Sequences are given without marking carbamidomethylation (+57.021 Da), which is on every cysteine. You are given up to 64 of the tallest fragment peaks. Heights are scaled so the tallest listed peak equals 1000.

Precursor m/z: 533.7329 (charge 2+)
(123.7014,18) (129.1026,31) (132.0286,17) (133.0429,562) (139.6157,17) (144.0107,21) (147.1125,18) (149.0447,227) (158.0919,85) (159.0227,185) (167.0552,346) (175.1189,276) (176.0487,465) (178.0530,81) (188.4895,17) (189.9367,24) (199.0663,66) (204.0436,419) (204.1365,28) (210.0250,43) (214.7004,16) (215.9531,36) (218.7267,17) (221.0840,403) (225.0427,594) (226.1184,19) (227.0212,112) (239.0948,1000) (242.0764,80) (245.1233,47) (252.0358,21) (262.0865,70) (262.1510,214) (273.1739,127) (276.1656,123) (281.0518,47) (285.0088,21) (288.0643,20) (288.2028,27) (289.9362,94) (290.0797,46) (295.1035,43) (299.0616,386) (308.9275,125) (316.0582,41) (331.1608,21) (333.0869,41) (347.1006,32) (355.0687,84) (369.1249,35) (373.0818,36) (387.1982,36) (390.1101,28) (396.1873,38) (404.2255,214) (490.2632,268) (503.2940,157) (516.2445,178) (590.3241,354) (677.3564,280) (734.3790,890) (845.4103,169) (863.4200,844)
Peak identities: {"y1": 175.1189, "y2": 276.1656, "y3": 404.2255, "y4": 503.2940, "y5": 590.3241, "y6": 677.3564, "y7": 734.3790, "y8": 863.4200, "b1": 204.0436, "b2": 333.0869, "b3": 390.1101, "y1-NH3": 158.0919, "y3-NH3": 387.1982, "y8-H2O": 845.4103, "a1": 176.0487, "int(GSSV)": 331.1608, "immonium C(cam)": 133.0429}
Interpretation: (+43.01)-CEGSSVQTR - probable, 90%
Mods: carbamylation on the N-terminus; Formula: C39H67N15O18S; Precursor error: +0.3 ppm; Bonds covered: 8 of 8; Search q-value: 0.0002; Source protein: Thrombospondin-1 (THBS1, P07996); Protein positions: 413-421; Precursor neutral mass: 1065.451 Da; Order not fixed by the main ion series: none

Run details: Sample: Homo sapiens. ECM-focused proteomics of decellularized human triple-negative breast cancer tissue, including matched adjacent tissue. Decellularized tissue solubilised in 8 M urea, reduced and alkylated, PNGase F, LysC and trypsin digestion, C18 desalting, label-free Q Exactive Plus with Ultimate 3000 LC. Digestion protease: trypsin.